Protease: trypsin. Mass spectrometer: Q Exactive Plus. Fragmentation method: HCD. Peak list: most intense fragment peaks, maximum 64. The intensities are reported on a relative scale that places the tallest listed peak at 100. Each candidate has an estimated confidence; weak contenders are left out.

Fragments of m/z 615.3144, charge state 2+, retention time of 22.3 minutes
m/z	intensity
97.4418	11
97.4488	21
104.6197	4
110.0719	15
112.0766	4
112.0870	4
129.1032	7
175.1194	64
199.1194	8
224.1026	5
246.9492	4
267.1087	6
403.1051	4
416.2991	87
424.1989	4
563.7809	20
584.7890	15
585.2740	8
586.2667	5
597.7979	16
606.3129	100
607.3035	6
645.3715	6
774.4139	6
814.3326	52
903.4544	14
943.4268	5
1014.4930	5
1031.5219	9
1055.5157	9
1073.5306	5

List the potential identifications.
(ac)-RQEENDKLR (90%)

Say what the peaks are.
112.09	imm. R-17
175.12	y1
199.12	b1
416.30	y3
606.31	precursor-18^2
645.37	y5
774.41	y6
814.33	b6
903.45	y7
1014.49	y8-17
1031.52	y8
1055.52	b8